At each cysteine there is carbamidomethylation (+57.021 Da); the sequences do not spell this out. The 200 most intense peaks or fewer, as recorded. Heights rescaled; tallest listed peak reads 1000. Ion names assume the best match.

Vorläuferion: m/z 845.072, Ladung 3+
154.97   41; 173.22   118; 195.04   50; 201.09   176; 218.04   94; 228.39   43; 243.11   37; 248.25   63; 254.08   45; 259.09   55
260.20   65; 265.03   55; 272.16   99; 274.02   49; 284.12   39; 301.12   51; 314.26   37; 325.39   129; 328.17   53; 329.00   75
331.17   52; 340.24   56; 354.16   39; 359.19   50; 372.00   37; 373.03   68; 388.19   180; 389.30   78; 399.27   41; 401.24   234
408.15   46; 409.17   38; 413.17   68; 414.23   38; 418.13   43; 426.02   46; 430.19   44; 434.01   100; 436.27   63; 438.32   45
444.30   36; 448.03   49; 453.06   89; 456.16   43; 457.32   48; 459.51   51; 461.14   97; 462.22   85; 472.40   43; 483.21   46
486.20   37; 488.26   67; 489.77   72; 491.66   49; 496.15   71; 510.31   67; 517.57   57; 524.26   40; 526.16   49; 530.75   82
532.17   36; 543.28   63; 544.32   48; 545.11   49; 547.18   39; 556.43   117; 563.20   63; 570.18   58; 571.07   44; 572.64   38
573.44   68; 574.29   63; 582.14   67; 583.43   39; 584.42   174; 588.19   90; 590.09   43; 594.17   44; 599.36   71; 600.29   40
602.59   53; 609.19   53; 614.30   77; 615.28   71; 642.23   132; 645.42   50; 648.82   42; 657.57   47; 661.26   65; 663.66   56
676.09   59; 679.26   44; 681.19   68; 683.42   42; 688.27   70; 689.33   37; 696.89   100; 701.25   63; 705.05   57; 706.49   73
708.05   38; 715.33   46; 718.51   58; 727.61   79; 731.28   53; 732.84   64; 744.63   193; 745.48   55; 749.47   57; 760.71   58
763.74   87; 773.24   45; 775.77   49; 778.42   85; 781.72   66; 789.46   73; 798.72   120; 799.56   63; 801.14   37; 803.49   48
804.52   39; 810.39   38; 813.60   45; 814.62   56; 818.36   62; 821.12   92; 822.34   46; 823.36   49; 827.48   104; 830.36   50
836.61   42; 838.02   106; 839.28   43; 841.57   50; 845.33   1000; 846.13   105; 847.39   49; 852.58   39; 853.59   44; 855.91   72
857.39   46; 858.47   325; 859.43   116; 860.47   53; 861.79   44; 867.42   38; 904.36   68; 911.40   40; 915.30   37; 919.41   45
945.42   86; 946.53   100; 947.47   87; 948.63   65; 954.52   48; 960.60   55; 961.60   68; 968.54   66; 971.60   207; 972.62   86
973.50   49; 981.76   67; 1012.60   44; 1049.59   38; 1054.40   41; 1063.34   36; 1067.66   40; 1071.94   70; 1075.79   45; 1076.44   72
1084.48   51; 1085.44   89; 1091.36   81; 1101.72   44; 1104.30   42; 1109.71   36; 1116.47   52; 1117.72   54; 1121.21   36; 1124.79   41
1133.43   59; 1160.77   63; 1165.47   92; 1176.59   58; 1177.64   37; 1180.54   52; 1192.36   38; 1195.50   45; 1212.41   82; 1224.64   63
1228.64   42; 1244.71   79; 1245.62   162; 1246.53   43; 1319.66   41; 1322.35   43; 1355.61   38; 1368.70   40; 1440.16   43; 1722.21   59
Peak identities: y2 +LK at 260.20, y3 +A at 331.17, y4 +G at 388.19, y6 +PV at 584.42, y7 +C at 744.63, y8 +N at 858.47, y9 +I at 971.60, y11 +CI at 1244.71, y15++ at 852.58, b2 +SL at 201.09, b3 +A at 272.16, b4 +E at 401.24, b8 at 830.36, b12++ at 645.42, y3-NH3 at 314.26, y9-NH3 at 954.52, a2 at 173.22, y7 isotope at 745.48, y8 isotope at 859.43, y9 isotope at 972.62
Ranking:
  SLAEVGCINCGQCIINCPVGALK (confidence 0.99)
Mods: only the fixed ones | Formula: C104H177N31O34S4 | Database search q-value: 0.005 | Measured neutral mass: 2532.194 Da | Residues the ladder does not order: S1-L2, V5-I8, N9-Q12, C13-I14, P18-V19, L22-K23

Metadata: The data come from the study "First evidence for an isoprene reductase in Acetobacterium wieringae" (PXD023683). Conditions of this sample: organism: enrichment culture (Acetobacterium wieringae and Comamonas sp.); material: cells; medium: H2/bicarbonate minimal medium; treatment: isoprene; time: 10 days. Digestion: trypsin. Tandem mass spectra were obtained on Orbitrap Fusion Lumos by means of HCD fragmentation. Fragments were measured at unit resolution, so match them within 0.5 m/z.